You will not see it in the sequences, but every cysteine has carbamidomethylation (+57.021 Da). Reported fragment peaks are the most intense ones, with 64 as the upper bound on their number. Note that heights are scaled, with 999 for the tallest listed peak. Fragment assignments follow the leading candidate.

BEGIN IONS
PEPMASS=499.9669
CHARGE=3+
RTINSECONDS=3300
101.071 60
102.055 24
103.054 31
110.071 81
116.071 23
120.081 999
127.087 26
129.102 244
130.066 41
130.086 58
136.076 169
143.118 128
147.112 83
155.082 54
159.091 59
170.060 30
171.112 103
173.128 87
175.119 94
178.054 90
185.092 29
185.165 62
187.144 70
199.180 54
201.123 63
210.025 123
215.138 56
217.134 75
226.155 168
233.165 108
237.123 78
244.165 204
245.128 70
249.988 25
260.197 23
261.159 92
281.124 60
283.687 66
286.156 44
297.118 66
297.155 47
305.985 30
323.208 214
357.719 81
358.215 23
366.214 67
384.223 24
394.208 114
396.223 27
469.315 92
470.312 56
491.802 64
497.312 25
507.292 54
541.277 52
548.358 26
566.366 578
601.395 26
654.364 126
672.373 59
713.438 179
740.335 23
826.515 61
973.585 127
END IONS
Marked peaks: {"147.11": "y1+ +K", "244.17": "y2+ +P", "469.32": "y4+ +PK", "566.37": "y5+ +P", "283.69": "y5++", "713.44": "y6+ +F", "826.52": "y7+ +I", "973.59": "y8+ +F", "171.11": "b2+ +LG", "672.37": "b7+", "129.10": "y1-H2O+", "130.09": "y1-NH3+", "226.16": "y2-H2O+", "394.21": "b5-H2O+", "507.29": "b6-H2O+", "654.36": "b7-H2O+", "143.12": "a2+", "127.09": "internal-GP-CO", "155.08": "internal-GP", "173.13": "internal-SI-CO", "185.09": "internal-PS", "201.12": "internal-SI", "217.13": "internal-FP-CO", "233.17": "internal-IF-CO", "245.13": "internal-FP", "261.16": "internal-IF", "323.21": "internal-PPK", "358.22": "internal-IFP", "120.08": "imm F"}
Proposed peptides:
#1 LGGPSIFIFPPKPK (very high)
Modifications: none
Molecular formula: C75H116N16O16
Precursor mass error: +2.2 ppm
Explained intensity: 69%
Bonds covered: 8 of 13
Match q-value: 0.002
Termini: one end was not made by the enzyme
Order not shown by the fragments: L1-G2, G3-I6, P11-K12

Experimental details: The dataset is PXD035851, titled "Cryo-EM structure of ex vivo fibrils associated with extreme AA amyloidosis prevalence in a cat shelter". Source organism: Felis catus. Sample details: strain: domestic short hair; material: kidney; health: AA amyloidosis with renal failure; setting: animal shelter. The digest was prepared with trypsin. Mass spectrometer: Q Exactive. Fragmentation method: HCD.